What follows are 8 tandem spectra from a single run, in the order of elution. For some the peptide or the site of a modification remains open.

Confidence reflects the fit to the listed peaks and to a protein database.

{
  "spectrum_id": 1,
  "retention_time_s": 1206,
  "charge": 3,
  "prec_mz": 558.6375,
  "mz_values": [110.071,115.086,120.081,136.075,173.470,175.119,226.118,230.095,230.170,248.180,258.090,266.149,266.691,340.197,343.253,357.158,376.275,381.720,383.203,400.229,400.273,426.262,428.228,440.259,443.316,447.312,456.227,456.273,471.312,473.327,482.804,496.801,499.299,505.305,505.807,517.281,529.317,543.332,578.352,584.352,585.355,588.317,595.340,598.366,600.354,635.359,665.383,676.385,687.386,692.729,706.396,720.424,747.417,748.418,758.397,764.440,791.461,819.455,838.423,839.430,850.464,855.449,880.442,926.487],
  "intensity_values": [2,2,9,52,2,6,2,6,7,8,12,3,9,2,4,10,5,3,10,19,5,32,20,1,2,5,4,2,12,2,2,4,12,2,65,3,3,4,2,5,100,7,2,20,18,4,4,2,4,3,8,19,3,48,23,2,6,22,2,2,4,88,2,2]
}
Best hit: [+229.1629]-LGANYAPC[+57.0215]VVPQR
Chance of being right: 0.99
Neutral mass: 1672.891 Da
Peak annotations:
- 175.119: y(1)+
- 400.229: y(3)+
- 499.299: y(4)+
- 598.366: y(5)+
- 758.397: y(6)+
- 855.449: y(7)+
- 428.228: y(7)++
- 926.487: y(8)+
- 343.253: b(1)+
- 400.273: b(2)+
- 471.312: b(3)+
- 585.355: b(4)+
- 748.418: b(5)+
- 819.455: b(6)+
- 383.203: y(3)-NH3+
- 838.423: y(7)-NH3+
- 443.316: a(3)+
- 720.424: a(5)+
- 791.461: a(6)+
- 226.118: internal PQ
- 230.095: internal PC[+57.0215]-CO
- 258.090: internal PC[+57.0215]
- 357.158: internal PC[+57.0215]V
- 456.227: internal PC[+57.0215]VV
- 136.075: imm(Y)
- 230.170: whole tag
- 839.430: y(7)-NH3+ M+1

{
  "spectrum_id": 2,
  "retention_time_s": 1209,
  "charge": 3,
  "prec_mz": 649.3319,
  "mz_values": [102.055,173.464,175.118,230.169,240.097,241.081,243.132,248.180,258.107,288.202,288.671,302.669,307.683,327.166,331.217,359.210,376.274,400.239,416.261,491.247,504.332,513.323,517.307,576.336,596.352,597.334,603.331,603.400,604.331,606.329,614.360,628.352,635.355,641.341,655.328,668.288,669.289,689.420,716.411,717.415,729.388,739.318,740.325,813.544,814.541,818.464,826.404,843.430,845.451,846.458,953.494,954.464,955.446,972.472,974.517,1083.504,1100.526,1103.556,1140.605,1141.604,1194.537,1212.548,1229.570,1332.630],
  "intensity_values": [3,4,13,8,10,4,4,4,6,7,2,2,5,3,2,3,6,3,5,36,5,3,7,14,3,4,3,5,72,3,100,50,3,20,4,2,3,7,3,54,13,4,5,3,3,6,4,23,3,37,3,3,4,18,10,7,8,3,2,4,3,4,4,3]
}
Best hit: [+229.1629]-TC[+57.0215]LLEQENDPTQLR
Chance of being right: 0.99
Neutral mass: 1944.974 Da
Peak annotations:
- 175.118: y(1)+
- 288.202: y(2)+
- 416.261: y(3)+
- 517.307: y(4)+
- 614.360: y(5)+
- 307.683: y(5)++
- 729.388: y(6)+
- 843.430: y(7)+
- 972.472: y(8)+
- 1100.526: y(9)+
- 1229.570: y(10)+
- 331.217: b(1)+
- 491.247: b(2)+
- 604.331: b(3)+
- 717.415: b(4)+
- 846.458: b(5)+
- 974.517: b(6)+
- 1103.556: b(7)+
- 1332.630: b(9)+
- 596.352: y(5)-H2O+
- 597.334: y(5)-NH3+
- 826.404: y(7)-NH3+
- 954.464: y(8)-H2O+
- 955.446: y(8)-NH3+
- 1083.504: y(9)-NH3+
- 1212.548: y(10)-NH3+
- 576.336: a(3)+
- 689.420: a(4)+
- 818.464: a(5)+
- 240.097: internal EQ-H2O
- 243.132: internal LE
- 258.107: internal EQ
- 327.166: internal PTQ
- 102.055: imm(E)
- 230.169: whole tag

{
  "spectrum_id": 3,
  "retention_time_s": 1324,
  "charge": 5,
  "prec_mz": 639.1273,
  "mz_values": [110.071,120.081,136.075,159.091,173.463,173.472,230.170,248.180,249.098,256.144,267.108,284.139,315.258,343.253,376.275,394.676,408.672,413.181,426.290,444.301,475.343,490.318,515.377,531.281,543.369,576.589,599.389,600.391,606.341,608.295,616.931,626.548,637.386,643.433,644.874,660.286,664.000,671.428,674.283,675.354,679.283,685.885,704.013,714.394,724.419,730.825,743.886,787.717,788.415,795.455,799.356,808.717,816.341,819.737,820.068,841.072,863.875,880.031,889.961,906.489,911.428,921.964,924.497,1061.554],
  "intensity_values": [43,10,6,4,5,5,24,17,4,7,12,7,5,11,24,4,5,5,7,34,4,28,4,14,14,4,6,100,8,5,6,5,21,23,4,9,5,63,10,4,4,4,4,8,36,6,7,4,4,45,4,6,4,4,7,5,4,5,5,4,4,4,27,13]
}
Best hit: [+229.1629]-LTVGAPWEHEHM[+15.9949]MGPVIHEASFNK[+229.1629]
Chance of being right: 0.60
Runners-up: [+229.1629]-LTVGAPWEHEHMM[+15.9949]GPVIHEASFNK[+229.1629] [0.40]
The doubt is over which residue is modified.
Neutral mass: 3190.600 Da
Peak annotations (best match):
- 376.275: y(1)+
- 490.318: y(2)+
- 637.386: y(3)+
- 724.419: y(4)+
- 795.455: y(5)+
- 924.497: y(6)+
- 1061.554: y(7)+
- 531.281: y(7)++
- 685.885: y(10)++
- 714.394: y(11)++
- 921.964: y(14)++
- 808.717: y(18)+++
- 841.072: y(19)+++
- 343.253: b(1)+
- 444.301: b(2)+
- 543.369: b(3)+
- 600.391: b(4)+
- 671.428: b(5)+
- 675.354: b(10)++
- 743.886: b(11)++
- 911.428: b(14)++
- 906.489: y(6)-H2O+
- 889.961: y(14)-CH4SO++
- 426.290: b(2)-H2O+
- 315.258: a(1)+
- 515.377: a(3)+
- 643.433: a(5)+
- 249.098: internal EH-H2O
- 256.144: internal PW-CO
- 267.108: internal EH
- 284.139: internal PW
- 413.181: internal PWE
- 679.283: internal PWEHE
- 816.341: internal PWEHEH
- 110.071: imm(H)
- 120.081: imm(F)
- 159.091: imm(W)
- 230.170: whole tag

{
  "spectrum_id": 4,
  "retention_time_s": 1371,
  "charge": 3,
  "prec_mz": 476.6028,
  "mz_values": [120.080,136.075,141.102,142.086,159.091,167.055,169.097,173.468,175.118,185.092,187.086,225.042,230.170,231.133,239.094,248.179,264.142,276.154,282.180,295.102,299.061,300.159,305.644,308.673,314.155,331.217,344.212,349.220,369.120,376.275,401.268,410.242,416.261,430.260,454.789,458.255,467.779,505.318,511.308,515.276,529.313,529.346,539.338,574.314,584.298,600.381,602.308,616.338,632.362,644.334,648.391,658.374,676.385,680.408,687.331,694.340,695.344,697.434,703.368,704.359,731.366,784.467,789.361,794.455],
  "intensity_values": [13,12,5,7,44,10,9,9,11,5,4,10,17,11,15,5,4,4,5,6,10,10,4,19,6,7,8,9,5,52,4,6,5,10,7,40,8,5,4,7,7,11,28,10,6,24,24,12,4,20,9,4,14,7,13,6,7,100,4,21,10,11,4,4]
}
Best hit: [+229.1629]-NNWSPALQIR
Chance of being right: 0.99
Neutral mass: 1426.787 Da
Peak annotations:
- 175.118: y(1)+
- 416.261: y(3)+
- 529.346: y(4)+
- 600.381: y(5)+
- 697.434: y(6)+
- 349.220: y(6)++
- 784.467: y(7)+
- 344.212: b(1)+
- 458.255: b(2)+
- 644.334: b(3)+
- 731.366: b(4)+
- 680.408: y(6)-NH3+
- 430.260: a(2)+
- 616.338: a(3)+
- 703.368: a(4)+
- 141.102: internal PA-CO
- 169.097: internal PA
- 185.092: internal SP
- 282.180: internal PAL
- 410.242: internal PALQ
- 159.091: imm(W)
- 230.170: whole tag

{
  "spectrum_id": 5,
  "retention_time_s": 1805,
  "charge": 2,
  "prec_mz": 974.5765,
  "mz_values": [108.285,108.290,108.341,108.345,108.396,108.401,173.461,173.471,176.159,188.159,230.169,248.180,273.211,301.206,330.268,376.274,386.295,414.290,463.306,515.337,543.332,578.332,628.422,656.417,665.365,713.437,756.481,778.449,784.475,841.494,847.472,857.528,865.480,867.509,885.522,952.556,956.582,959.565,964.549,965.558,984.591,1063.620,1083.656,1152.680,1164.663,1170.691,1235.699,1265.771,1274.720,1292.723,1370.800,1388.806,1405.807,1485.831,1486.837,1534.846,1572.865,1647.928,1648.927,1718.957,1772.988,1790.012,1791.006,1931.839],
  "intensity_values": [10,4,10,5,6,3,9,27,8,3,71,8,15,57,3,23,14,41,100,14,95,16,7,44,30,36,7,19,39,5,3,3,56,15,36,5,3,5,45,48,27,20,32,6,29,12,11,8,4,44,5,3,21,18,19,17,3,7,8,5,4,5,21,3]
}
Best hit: [+229.1629]-AIELGATVVSLSDSK[+229.1629]
Chance of being right: 0.90
Neutral mass: 1947.138 Da
Peak annotations:
- 376.274: y(1)+
- 463.306: y(2)+
- 578.332: y(3)+
- 665.365: y(4)+
- 778.449: y(5)+
- 865.480: y(6)+
- 964.549: y(7)+
- 1063.620: y(8)+
- 1164.663: y(9)+
- 1235.699: y(10)+
- 1292.723: y(11)+
- 1405.807: y(12)+
- 1534.846: y(13)+
- 1647.928: y(14)+
- 301.206: b(1)+
- 414.290: b(2)+
- 543.332: b(3)+
- 656.417: b(4)+
- 713.437: b(5)+
- 784.475: b(6)+
- 885.522: b(7)+
- 984.591: b(8)+
- 1083.656: b(9)+
- 1170.691: b(10)+
- 1370.800: b(12)+
- 1485.831: b(13)+
- 1572.865: b(14)+
- 847.472: y(6)-H2O+
- 1274.720: y(11)-H2O+
- 867.509: b(7)-H2O+
- 1152.680: b(10)-H2O+
- 1265.771: b(11)-H2O+
- 273.211: a(1)+
- 386.295: a(2)+
- 515.337: a(3)+
- 628.422: a(4)+
- 756.481: a(6)+
- 857.528: a(7)+
- 965.558: prec-H2O++
- 230.169: whole tag
- 1486.837: b(13)+ M+1
- 1648.927: y(14)+ M+1

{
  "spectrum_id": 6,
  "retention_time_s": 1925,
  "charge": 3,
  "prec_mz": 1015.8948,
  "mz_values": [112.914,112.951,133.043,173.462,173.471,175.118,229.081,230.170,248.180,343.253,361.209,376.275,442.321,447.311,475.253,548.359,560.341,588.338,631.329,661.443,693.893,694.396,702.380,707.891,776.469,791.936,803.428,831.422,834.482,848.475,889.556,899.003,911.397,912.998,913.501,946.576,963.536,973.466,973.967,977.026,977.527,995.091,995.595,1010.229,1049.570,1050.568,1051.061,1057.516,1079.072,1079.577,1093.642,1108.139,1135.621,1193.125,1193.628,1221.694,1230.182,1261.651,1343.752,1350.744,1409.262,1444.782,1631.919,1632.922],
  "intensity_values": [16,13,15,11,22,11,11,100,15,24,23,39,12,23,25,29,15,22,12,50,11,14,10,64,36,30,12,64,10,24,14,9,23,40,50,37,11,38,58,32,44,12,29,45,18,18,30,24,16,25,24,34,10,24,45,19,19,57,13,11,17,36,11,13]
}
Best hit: [+229.1629]-MNLGGEPEK[+229.1629]PALEQFGIDLTAK[+229.1629]
Chance of being right: 0.99
Neutral mass: 3044.663 Da
Peak annotations:
- 376.275: y(1)+
- 447.311: y(2)+
- 548.359: y(3)+
- 661.443: y(4)+
- 776.469: y(5)+
- 889.556: y(6)+
- 946.576: y(7)+
- 1093.642: y(8)+
- 1221.694: y(9)+
- 1350.744: y(10)+
- 1631.919: y(13)+
- 995.091: y(14)++
- 1108.139: y(16)++
- 361.209: b(1)+
- 475.253: b(2)+
- 588.338: b(3)+
- 702.380: b(5)+
- 831.422: b(6)+
- 1057.516: b(8)+
- 707.891: b(9)++
- 791.936: b(11)++
- 848.475: b(12)++
- 912.998: b(13)++
- 977.026: b(14)++
- 1050.568: b(15)++
- 1079.072: b(16)++
- 1135.621: b(17)++
- 1193.125: b(18)++
- 560.341: a(3)+
- 803.428: a(6)+
- 1010.229: prec-NH3+++
- 230.170: whole tag
- 913.501: b(13)++ M+1
- 977.527: b(14)++ M+1
- 1051.061: b(15)++ M+1
- 1079.577: b(16)++ M+1
- 1193.628: b(18)++ M+1
- 1632.922: y(13)+ M+1

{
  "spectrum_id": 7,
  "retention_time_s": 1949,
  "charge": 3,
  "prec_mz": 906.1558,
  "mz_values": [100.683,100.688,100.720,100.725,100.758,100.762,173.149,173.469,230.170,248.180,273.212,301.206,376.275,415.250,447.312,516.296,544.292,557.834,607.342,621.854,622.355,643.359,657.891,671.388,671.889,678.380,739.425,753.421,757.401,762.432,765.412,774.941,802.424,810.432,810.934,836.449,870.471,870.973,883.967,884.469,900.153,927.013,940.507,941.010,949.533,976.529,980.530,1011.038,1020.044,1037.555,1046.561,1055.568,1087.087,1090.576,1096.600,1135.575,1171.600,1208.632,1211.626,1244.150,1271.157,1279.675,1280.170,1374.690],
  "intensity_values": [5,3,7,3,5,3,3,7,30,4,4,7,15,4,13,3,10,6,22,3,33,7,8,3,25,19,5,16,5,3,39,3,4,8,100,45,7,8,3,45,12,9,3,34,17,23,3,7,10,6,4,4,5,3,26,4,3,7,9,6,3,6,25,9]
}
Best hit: [+229.1629]-ANEVNK[+229.1629]EVYDFLASAC[+57.0215]AK[+229.1629]
Chance of being right: 0.99
Neutral mass: 2715.446 Da
Peak annotations:
- 376.275: y(1)+
- 447.312: y(2)+
- 607.342: y(3)+
- 678.380: y(4)+
- 765.412: y(5)+
- 836.449: y(6)+
- 949.533: y(7)+
- 1096.600: y(8)+
- 1211.626: y(9)+
- 1374.690: y(10)+
- 980.530: y(13)++
- 1037.555: y(14)++
- 1087.087: y(15)++
- 1208.632: y(17)++
- 301.206: b(1)+
- 415.250: b(2)+
- 544.292: b(3)+
- 643.359: b(4)+
- 757.401: b(5)+
- 557.834: b(6)++
- 622.355: b(7)++
- 671.889: b(8)++
- 753.421: b(9)++
- 810.934: b(10)++
- 884.469: b(11)++
- 941.010: b(12)++
- 976.529: b(13)++
- 1020.044: b(14)++
- 1055.568: b(15)++
- 1135.575: b(16)++
- 802.424: b(10)-NH3++
- 1011.038: b(14)-H2O++
- 1046.561: b(15)-H2O++
- 273.212: a(1)+
- 516.296: a(3)+
- 900.153: prec-H2O+++
- 230.170: whole tag

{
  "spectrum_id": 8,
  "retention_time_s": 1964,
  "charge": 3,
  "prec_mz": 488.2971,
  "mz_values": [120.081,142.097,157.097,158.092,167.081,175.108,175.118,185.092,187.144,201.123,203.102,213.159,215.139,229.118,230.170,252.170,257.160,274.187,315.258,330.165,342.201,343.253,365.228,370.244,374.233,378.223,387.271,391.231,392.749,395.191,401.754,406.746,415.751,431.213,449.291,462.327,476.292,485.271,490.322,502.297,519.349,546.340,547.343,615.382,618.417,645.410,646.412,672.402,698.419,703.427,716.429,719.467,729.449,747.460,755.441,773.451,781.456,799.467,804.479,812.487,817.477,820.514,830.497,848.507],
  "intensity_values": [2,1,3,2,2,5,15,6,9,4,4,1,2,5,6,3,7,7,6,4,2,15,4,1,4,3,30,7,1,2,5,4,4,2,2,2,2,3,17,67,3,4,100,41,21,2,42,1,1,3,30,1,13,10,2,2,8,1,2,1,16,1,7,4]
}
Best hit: [+229.1629]-LFGVTTLDIVR
Chance of being right: 0.99
Neutral mass: 1461.869 Da
Peak annotations:
- 175.118: y(1)+
- 274.187: y(2)+
- 387.271: y(3)+
- 502.297: y(4)+
- 615.382: y(5)+
- 716.429: y(6)+
- 817.477: y(7)+
- 343.253: b(1)+
- 490.322: b(2)+
- 547.343: b(3)+
- 646.412: b(4)+
- 747.460: b(5)+
- 848.507: b(6)+
- 158.092: y(1)-NH3+
- 257.160: y(2)-NH3+
- 370.244: y(3)-NH3+
- 485.271: y(4)-NH3+
- 698.419: y(6)-H2O+
- 799.467: y(7)-H2O+
- 729.449: b(5)-H2O+
- 830.497: b(6)-H2O+
- 315.258: a(1)+
- 462.327: a(2)+
- 519.349: a(3)+
- 618.417: a(4)+
- 719.467: a(5)+
- 820.514: a(6)+
- 157.097: internal GV
- 175.108: internal TT-CO
- 185.092: internal TT-H2O
- 187.144: internal TL-CO
- 201.123: internal VT
- 203.102: internal TT
- 213.159: internal IV
- 215.139: internal TL
- 229.118: internal LD
- 330.165: internal TLD
- 342.201: internal LDI
- 431.213: internal TTLD
- 120.081: imm(F)
- 230.170: whole tag

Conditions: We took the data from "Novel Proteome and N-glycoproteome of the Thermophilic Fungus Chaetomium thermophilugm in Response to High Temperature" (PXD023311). Sample origin: Thermochaetoides thermophila. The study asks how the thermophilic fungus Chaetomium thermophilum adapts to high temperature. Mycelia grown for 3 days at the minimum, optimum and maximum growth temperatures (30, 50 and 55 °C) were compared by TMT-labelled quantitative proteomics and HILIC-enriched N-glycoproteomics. Recorded for this sample: strain: CGMCC 3.17990; material: mycelium; medium: CCM medium; time: 3 days growth; temperature: 30, 50 and 55 °C mixed in one TMT set; fraction: 8. Peptides were produced with trypsin as the protease. MS instrument: Q Exactive Plus | fragmentation: HCD.